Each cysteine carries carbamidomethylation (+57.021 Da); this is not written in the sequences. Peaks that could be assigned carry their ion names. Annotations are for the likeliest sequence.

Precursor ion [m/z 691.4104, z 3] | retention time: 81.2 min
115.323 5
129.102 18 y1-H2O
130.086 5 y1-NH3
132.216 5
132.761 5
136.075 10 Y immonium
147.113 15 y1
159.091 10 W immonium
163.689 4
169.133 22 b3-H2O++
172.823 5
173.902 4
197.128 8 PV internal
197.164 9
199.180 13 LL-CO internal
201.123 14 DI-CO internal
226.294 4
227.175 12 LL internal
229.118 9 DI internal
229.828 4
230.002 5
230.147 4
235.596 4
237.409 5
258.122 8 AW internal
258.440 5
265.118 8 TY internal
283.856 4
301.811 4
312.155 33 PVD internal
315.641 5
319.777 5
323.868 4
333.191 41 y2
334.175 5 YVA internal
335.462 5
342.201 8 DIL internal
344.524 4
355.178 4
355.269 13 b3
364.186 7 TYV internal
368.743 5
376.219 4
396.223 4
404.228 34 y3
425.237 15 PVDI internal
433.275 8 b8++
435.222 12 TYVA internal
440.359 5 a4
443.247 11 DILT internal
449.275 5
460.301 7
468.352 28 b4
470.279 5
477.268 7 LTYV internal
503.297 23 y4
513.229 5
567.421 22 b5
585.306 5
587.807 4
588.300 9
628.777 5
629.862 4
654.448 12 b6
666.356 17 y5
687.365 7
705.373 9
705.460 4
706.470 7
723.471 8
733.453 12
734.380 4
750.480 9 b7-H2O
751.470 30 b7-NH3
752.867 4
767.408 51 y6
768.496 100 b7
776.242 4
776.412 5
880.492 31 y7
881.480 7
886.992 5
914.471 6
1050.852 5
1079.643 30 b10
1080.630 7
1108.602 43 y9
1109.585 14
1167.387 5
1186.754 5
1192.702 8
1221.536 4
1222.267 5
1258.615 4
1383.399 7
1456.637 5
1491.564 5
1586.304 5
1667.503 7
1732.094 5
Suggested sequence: KLLIVSNPVDILTYVAWK
Probability correct: 80%
Other possibilities: KLIIVSNPVDILTYVAWK - 20%
Precursor neutral mass: 2071.209 Da

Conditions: This one is from Homo sapiens. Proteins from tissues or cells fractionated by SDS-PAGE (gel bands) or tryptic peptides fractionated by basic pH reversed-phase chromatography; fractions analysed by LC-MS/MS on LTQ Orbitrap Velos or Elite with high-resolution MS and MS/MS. Experimental condition: clinical group: histologically normal; time: adult; material: B cells; extract: SDS-PAGE gel protein fractionation; method: gel fractionation, LTQ Orbitrap Elite; fraction: 20. Fragmentation mode: HCD.